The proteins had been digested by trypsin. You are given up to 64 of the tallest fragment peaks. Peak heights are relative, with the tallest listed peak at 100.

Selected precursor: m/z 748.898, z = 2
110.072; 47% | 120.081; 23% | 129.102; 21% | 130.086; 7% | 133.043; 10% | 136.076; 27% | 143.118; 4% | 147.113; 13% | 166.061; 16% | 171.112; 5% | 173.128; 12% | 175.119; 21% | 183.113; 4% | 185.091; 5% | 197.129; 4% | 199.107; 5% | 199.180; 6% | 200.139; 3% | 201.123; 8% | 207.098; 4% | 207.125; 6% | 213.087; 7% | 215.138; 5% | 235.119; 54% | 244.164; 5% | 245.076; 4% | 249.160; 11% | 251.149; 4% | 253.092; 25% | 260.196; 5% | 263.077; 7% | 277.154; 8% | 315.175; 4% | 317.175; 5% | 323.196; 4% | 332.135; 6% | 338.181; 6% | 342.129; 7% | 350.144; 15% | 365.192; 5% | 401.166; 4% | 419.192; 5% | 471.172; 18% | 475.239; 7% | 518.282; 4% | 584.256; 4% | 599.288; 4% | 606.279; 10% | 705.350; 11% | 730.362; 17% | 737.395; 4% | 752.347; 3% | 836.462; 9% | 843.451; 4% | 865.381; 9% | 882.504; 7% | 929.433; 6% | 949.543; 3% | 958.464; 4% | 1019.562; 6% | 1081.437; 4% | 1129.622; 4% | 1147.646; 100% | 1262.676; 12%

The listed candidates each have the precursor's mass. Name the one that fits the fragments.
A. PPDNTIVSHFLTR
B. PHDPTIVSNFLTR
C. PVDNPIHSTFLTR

B, that is, PHDPTIVSNFLTR. b and y ions matched to peaks: 2 for A, 8 for B and 2 for C.

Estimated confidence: secure, 99%
Labelled peaks:
110.07,immonium H
120.08,immonium F
171.11,int PT-CO
175.12,y1
185.09,int DP-CO
197.13,int TI-H2O
199.11,int PT
207.13,a2
213.09,int DP
215.14,int TI
235.12,b2
253.09,int HD
332.14,b3-H2O
350.14,b3
737.40,y6
836.46,y7
949.54,y8
1147.65,y10
1262.68,y11